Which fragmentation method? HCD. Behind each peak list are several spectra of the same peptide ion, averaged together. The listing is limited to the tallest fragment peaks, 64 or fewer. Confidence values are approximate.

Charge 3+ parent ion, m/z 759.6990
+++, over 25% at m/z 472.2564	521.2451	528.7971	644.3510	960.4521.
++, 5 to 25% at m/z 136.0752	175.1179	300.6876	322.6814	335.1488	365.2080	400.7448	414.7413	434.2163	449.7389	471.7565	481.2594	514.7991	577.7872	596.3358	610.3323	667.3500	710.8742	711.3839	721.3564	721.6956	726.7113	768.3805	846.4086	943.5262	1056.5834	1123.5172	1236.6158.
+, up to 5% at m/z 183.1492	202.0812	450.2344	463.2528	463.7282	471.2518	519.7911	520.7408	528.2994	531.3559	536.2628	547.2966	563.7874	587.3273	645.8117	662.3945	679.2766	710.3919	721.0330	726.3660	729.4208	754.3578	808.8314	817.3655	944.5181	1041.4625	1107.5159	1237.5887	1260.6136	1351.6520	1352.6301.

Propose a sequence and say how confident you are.
[+144.1021]-NK[+144.1021]S[+79.9663]EVDLYNSDPLVC[+57.0215]R (prob. 99%)

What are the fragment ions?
{"136.0752": "imm(Y)", "175.1179": "y1", "202.0812": "internal NS", "300.6876": "b3-98(2+)", "322.6814": "y5(2+)", "335.1488": "y2", "365.2080": "b4-98(2+)", "414.7413": "b5-98(2+)", "434.2163": "y3", "463.7282": "b5(2+)", "472.2564": "b6-98(2+)", "521.2451": "b6(2+)", "528.7971": "b7-98(2+)", "547.2966": "y4", "577.7872": "b7(2+)", "610.3323": "b8-98(2+)", "644.3510": "y5", "667.3500": "b9-98(2+)", "710.8742": "b10-98(2+)", "711.3839": "b10-98(2+) M+1", "729.4208": "b4-98", "768.3805": "b11-98(2+)", "817.3655": "b11(2+)", "846.4086": "y7", "960.4521": "y8", "1056.5834": "b7-98", "1123.5172": "y9", "1236.6158": "y10"}

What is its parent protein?
Monoglyceride lipase (Mgll, O35678), residues 187 to 202.